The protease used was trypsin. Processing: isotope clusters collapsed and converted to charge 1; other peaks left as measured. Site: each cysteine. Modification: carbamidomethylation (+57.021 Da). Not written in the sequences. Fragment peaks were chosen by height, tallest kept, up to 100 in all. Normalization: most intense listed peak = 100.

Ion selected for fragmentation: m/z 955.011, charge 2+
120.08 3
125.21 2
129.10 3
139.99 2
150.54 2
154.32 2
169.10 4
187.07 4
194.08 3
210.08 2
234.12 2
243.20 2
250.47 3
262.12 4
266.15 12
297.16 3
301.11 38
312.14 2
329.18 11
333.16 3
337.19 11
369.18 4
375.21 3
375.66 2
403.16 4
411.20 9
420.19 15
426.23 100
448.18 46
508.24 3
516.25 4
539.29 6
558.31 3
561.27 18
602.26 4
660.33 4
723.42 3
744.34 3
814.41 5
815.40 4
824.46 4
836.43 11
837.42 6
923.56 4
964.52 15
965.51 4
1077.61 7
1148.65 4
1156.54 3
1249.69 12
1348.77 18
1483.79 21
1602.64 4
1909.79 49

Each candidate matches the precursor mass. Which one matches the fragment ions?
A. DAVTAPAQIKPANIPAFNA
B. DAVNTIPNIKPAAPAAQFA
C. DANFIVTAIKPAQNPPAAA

Answer: C, DANFIVTAIKPAQNPPAAA. b and y ions matched: 1 for A, 1 for B and 14 for C.

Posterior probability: 0.99
Ions assigned:
  426.23 y5
  448.18 b4
  301.11 b3
  1483.79 b14
  561.27 b5
  1348.77 y14
  420.19 a4
  964.52 y10
  1249.69 y13
  266.15 internal PPA
  337.19 internal PPAA
  836.43 y9
  329.18 y4
  411.20 internal PAQN
  1077.61 y11
  814.41 b8-H2O
  169.10 internal PA
  1148.65 y12
  187.07 b2
  660.33 b6
  262.12 internal NF
  815.40 b8-NH3
  120.08 Imm-F
  297.16 internal PAQ
  744.34 b7-NH3
  333.16 internal ANF
  234.12 internal NF-CO